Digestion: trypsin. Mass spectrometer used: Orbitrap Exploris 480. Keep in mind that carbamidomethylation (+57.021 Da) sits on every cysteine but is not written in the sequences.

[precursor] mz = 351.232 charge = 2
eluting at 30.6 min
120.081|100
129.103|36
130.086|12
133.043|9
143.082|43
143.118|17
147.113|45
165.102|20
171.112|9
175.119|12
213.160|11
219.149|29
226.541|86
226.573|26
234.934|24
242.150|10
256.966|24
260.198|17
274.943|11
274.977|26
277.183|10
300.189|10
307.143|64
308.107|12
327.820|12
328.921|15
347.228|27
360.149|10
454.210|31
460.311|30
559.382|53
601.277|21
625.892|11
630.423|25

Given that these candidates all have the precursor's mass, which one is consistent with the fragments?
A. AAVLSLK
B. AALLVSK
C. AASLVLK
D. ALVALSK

Answer: A
Ion types: b and y; matched: 8 for A, 4 for B, 5 for C and 3 for D.

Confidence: 99%
Peak labels: 129.103: y1-H2O, 130.086: y1-NH3, 143.082: b2, 147.113: y1, 242.150: b3, 260.198: y2, 300.189: VLS internal, 347.228: y3, 460.311: y4, 559.382: y5, 630.423: y6